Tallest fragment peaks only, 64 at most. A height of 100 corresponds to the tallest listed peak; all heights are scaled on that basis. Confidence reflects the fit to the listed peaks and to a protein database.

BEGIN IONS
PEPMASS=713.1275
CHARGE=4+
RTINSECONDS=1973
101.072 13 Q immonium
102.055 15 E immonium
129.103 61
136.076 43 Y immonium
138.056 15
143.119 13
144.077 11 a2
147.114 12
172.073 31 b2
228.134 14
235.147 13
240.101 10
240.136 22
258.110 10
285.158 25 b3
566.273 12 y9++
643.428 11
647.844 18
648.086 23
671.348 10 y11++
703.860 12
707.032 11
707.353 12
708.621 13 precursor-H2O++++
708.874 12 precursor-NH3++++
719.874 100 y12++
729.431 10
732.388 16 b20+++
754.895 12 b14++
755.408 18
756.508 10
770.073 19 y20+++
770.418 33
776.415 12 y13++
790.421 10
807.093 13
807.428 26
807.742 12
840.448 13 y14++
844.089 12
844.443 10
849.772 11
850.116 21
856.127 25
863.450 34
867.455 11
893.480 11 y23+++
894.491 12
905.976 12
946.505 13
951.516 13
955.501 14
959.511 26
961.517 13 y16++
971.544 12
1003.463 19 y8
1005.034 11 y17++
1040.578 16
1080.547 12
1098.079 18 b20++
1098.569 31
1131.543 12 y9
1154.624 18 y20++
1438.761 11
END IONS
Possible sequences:
  NGLEQLDASLEKLPPLKYQGEYSTR | 99%
Chemical formula: C126H201N33O42 | Backbone bonds with an ion: 12 of 24 | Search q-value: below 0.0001 | Neutral mass: 2848.481 Da | Order not shown by the fragments: N1-G2, E4-Q5, L6-A8, L10-E11, P15-L16, Y18-G20, E21-R25

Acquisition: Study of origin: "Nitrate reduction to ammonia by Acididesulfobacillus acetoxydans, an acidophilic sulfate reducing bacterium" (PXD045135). Organism: Acididesulfobacillus acetoxydans. Digestion enzyme: trypsin. Instrument and fragmentation method: Orbitrap Exploris 480, HCD.